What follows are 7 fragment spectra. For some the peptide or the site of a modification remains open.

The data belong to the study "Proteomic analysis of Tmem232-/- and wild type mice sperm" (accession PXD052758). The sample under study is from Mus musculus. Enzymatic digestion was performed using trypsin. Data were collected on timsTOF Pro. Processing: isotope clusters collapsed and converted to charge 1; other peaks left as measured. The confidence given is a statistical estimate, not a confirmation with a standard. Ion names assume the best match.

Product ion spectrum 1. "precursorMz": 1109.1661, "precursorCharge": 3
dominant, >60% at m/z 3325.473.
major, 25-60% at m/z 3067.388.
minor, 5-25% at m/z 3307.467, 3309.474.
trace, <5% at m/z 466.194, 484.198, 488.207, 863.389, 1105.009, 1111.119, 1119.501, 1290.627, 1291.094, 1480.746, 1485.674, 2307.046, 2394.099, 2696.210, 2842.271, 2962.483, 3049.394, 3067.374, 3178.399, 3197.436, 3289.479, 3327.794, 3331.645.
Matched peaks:
863.389 y7
2307.046 y19
2394.099 y20
2842.271 y23
1485.674 y25++
3067.388 y26
484.198 b5
3049.394 y26-H2O
3178.399 y27-H2O
466.194 b5-H2O
3325.473 precursor
Best match: EEPGAFDWSVYSQHAC[+57.0215]LIEDKGESWQEK
Conf.: 0.60
Precursor neutral mass: 3324.476 Da

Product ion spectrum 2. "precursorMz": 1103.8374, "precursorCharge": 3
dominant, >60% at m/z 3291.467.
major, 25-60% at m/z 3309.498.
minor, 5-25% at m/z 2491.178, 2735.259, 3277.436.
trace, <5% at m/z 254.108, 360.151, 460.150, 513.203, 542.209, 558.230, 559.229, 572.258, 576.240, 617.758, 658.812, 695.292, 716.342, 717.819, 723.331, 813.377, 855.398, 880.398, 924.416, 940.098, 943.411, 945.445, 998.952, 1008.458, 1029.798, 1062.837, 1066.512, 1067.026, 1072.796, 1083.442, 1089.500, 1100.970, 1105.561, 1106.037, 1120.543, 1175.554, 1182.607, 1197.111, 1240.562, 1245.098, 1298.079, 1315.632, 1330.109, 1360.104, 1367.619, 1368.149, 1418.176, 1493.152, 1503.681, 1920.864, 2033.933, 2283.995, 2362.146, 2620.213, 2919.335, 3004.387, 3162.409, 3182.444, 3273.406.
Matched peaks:
716.342 y5
1120.543 y8
723.331 y11++
1066.512 y17++
1245.098 y20++
2620.213 y21
1367.619 y22++
576.240 b5
1240.562 y9-NH3
1008.458 y16-NH3++
3004.387 y25-NH3
460.150 b4-NH3
558.230 b5-H2O
924.416 b16-NH3++
3309.498 precursor
Best match: QC[+57.0215]TSVNMEDLVIAHHEMGHIQYFMQYK
Conf.: 0.90
Calculated monoisotopic mass: 3308.4875 Da
Error: +0.9 ppm
Protein match: Angiotensin-converting enzyme (Ace, P09470)
Precursor neutral mass: 3308.490 Da

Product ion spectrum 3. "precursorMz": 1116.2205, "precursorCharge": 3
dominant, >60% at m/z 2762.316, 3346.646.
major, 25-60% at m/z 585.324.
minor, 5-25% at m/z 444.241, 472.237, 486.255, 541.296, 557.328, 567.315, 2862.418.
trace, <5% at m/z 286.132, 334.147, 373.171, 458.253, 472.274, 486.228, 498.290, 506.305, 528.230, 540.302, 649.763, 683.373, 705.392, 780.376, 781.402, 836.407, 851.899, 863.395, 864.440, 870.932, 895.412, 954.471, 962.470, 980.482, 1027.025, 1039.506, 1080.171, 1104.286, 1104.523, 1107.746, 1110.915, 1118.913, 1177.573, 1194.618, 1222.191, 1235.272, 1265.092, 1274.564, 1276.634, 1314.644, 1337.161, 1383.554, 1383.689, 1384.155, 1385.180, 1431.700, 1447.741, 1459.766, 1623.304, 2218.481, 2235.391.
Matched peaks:
2762.316 y27
373.171 b4
486.255 b5
585.324 b6
954.471 b10
1447.741 b14
1027.025 b21++
567.315 b6-H2O
557.328 a6
3346.646 precursor
Best match: LSDGLVPSQGNIEHPTGGPPVVTAEDTSLEDSK
Conf.: 0.60
Precursor neutral mass: 3345.640 Da

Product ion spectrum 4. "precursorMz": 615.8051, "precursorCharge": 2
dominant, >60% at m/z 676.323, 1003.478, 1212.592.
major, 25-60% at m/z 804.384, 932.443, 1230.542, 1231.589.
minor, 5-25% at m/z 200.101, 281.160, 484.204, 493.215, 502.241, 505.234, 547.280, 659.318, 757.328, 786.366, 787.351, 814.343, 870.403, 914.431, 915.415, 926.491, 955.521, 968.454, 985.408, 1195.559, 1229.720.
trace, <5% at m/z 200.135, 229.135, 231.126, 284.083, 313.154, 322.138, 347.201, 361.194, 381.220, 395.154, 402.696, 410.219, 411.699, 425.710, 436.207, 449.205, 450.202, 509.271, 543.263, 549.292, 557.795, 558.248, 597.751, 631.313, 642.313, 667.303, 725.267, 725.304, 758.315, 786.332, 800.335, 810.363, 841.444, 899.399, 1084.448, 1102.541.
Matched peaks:
347.201 y3
547.280 y5
676.323 y6
804.384 y7
402.696 y7++
932.443 y8
1003.478 y9
502.241 y9++
1102.541 y10
786.366 y7-H2O
787.351 y7-NH3
914.431 y8-H2O
915.415 y8-NH3
543.263 y10-NH3++
281.160 b3-H2O
667.303 b6-NH3
200.101 int. AQ
Best match: QVAQQEAETAR
Conf.: 0.99
Calculated monoisotopic mass: 1229.6000 Da
Error: -3.6 ppm
Protein match: Prohibitin (1700071K01Rik, Q3V2K0)
Precursor neutral mass: 1229.596 Da

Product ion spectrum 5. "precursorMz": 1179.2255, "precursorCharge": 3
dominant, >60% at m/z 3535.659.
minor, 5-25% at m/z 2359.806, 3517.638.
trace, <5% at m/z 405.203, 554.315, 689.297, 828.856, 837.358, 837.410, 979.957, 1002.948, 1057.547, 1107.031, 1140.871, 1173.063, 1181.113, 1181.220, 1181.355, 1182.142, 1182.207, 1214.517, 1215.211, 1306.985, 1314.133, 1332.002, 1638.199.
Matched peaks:
405.203 y3
837.358 b13++
1107.031 b18++
828.856 b13-NH3++
3535.659 precursor
Best match: DHSPC[+57.0215]WKDKC[+57.0215]PVYPTELVFALDQSSGITER
Conf.: 0.60
Precursor neutral mass: 3534.655 Da

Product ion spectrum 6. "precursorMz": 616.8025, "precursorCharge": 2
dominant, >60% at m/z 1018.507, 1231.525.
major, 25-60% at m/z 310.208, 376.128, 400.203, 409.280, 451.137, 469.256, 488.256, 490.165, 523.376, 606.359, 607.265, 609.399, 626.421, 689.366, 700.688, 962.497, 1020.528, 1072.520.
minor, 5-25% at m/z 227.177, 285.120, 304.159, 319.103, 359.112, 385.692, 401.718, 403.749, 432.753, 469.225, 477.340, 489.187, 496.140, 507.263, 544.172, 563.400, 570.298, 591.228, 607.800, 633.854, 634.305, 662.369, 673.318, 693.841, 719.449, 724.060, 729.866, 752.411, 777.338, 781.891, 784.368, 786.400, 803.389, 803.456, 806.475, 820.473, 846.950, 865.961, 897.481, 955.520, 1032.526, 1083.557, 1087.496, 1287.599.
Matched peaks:
310.208 b3
409.280 b4
609.399 b6
897.481 b8
1083.557 b10
719.449 b7-H2O
607.800 precursor-H2O++
Best match: LPVVISQC[+57.0215]GEM
Conf.: 0.90
Calculated monoisotopic mass: 1231.5941 Da
Error: -2.9 ppm
Precursor neutral mass: 1231.590 Da

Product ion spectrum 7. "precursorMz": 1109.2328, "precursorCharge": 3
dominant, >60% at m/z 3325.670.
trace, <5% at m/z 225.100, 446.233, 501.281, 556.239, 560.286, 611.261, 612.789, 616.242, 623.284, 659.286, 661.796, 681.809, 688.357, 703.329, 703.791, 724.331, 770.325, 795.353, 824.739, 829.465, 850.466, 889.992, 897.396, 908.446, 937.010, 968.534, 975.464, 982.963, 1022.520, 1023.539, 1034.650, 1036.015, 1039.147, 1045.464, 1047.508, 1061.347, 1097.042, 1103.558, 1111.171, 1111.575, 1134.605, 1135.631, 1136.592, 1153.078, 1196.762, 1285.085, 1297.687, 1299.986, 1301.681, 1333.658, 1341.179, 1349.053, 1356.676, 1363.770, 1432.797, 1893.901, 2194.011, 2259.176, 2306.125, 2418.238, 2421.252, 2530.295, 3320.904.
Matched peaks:
623.284 y5
724.331 y6
795.353 y7
908.446 y8
1134.605 y10
1432.797 y14
1297.687 y24++
1341.179 y25++
1893.901 b17
982.963 b18++
1153.078 b22++
2418.238 b23
1301.681 b25++
1103.558 precursor-NH3+++
3325.670 precursor
Best match: AMETVLSSHIHDLDKDTAGAVILLATSEMTR
Conf.: 0.90
Calculated monoisotopic mass: 3324.6694 Da
Error: +2.2 ppm
Protein match: Maestro heat-like repeat-containing protein family member 1 (Mroh1, E0CZ22)
Precursor neutral mass: 3324.677 Da